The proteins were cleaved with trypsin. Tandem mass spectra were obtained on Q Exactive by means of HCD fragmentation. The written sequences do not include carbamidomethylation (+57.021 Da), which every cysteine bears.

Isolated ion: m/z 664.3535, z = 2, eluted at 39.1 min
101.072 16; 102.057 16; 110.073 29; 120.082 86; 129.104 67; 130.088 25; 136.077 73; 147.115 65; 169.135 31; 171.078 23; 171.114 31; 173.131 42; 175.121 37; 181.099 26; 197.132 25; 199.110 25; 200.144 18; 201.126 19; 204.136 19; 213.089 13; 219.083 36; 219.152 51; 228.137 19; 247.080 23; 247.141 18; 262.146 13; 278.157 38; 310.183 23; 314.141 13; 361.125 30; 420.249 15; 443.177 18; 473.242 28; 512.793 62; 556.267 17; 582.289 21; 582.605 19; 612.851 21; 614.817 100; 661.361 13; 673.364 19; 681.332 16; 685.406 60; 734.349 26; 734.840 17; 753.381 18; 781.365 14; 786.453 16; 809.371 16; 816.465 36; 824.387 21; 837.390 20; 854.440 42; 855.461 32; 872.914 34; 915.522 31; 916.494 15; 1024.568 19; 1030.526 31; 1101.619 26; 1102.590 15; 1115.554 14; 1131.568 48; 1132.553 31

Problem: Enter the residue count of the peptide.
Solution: A total of 11 residues.

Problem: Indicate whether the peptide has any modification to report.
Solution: No, nothing to report.

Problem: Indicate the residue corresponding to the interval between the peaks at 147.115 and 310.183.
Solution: Here the gap is 163.068, a match for tyrosine (Y) with its residue mass of 163.063.

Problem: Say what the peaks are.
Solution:
147.115 → y1
310.183 → y2
473.242 → y3
673.364 → y5
786.453 → y6
1030.526 → y8
1131.568 → y9
614.817 → y10++
197.132 → b2
855.461 → b8
129.104 → y1-H2O
130.088 → y1-NH3
169.135 → a2
314.141 → int PTD
556.267 → int PTDEI
102.057 → immonium E
136.077 → immonium Y

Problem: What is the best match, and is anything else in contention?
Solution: VPTDEITVYYK
ID confidence: high, 99%
Alternative assignments: none found